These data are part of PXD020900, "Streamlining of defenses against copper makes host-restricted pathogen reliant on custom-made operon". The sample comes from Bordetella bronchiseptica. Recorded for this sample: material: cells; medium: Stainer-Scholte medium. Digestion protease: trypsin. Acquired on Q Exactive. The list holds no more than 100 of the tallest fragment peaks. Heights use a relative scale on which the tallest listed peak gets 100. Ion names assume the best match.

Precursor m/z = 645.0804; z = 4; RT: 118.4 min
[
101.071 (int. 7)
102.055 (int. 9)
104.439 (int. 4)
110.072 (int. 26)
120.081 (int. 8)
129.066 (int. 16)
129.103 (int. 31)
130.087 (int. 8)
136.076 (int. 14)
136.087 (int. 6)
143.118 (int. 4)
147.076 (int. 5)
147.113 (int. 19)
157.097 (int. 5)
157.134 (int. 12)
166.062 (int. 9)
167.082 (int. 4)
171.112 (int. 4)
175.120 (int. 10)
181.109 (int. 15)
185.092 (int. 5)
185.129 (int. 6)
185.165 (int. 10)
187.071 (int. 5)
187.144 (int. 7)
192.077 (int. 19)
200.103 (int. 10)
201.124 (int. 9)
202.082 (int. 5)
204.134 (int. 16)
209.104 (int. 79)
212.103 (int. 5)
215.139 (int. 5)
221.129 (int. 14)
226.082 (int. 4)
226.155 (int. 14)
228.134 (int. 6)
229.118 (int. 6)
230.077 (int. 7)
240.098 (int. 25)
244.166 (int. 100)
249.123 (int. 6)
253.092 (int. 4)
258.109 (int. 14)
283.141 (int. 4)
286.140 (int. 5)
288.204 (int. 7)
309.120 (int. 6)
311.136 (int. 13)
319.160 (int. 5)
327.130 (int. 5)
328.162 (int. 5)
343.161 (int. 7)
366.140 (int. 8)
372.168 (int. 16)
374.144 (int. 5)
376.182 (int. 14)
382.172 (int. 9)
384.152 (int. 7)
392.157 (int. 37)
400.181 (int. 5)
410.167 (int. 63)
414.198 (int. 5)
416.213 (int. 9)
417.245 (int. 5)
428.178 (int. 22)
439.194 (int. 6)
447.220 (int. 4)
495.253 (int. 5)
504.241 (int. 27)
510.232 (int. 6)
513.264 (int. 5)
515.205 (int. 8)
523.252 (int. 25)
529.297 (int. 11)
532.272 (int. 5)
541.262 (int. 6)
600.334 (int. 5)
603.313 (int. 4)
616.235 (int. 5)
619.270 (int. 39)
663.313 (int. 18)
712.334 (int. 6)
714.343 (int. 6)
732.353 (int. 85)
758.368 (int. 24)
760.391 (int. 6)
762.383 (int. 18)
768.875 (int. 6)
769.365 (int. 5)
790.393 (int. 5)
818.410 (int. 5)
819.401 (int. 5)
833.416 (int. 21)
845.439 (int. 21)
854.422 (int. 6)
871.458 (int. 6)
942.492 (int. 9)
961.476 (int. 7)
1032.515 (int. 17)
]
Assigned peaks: 147.113 y1; 244.166 y2; 416.213 y4; 529.297 y5; 758.368 y7; 871.458 y8; 942.492 y9; 209.104 b2; 372.168 b3; 616.235 b5; 712.334 b12^2; 768.875 b13^2; 818.410 b14^2; 129.103 y1-H2O; 130.087 y1-NH3; 226.155 y2-H2O; 854.422 y8-NH3; 181.109 a2; 286.140 int DLG; 343.161 int IND; 400.181 int NDLG; 414.198 int AIND; 102.055 imm E; 110.072 imm H; 136.076 imm Y
Best match: AHYEN(+0.98)GKKHDIEIVAINDLGDPK
Assignment confidence: 0.95
Mods: deamidation on N5
Elemental formula: C113H177N31O38
Calculated monoisotopic mass: 2576.2871 Da
Matched intensity: 34%
Cleavages seen: 12 of 22
From protein: Glyceraldehyde-3-phosphate dehydrogenase (gap, A0ABR4R983)
Location: 20-42